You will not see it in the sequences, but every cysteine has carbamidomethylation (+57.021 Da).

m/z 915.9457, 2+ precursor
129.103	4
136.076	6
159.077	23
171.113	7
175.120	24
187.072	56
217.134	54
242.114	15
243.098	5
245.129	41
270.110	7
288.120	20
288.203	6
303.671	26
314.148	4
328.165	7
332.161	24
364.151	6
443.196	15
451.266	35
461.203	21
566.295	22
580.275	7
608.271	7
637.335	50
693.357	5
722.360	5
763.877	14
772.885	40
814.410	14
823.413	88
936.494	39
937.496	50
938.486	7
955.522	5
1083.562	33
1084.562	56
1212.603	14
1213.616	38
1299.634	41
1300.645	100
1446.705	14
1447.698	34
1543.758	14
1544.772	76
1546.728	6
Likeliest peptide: DATPFSEFLWADYLR (very high, 99%)
Modified residues: none | Molecular formula: C87H119N19O25 | Explained intensity: 56% | Bond coverage: 13 of 14 | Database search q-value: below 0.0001
Interpreted peaks: 175.120 (y(1)) | 288.203 (y(2)) | 451.266 (y(3)) | 566.295 (y(4)) | 637.335 (y(5)) | 823.413 (y(6)) | 936.494 (y(7)) | 1083.562 (y(8)) | 1212.603 (y(9)) | 1299.634 (y(10)) | 1446.705 (y(11)) | 1543.758 (y(12)) | 187.072 (b(2)) | 288.120 (b(3)) | 763.877 (y(12)-NH3 2+) | 270.110 (b(3)-H2O) | 159.077 (a(2)) | 217.134 (PF-CO internal) | 245.129 (PF internal) | 314.148 (PFS-H2O internal) | 332.161 (PFS internal) | 364.151 (FSE internal) | 461.203 (PFSE internal) | 608.271 (PFSEF internal) | 136.076 (imm. Y)

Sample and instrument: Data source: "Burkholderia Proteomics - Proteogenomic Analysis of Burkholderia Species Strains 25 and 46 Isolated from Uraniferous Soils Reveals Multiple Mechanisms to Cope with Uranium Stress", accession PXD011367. Source organism: Burkholderia sp. H5.7(2011). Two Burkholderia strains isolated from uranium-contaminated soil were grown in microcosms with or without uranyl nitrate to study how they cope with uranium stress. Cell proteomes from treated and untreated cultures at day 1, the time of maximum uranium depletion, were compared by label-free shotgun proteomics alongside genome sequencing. Experimental condition: strain: SRS-46; genome: SAMN08567954; material: cells; treatment: uranyl nitrate; dose: 1000 µM uranium; time: 1 day; medium: 4 M medium with 0.04% yeast extract. Protein digestion was performed with trypsin. Measurements were performed with Q Exactive as the instrument.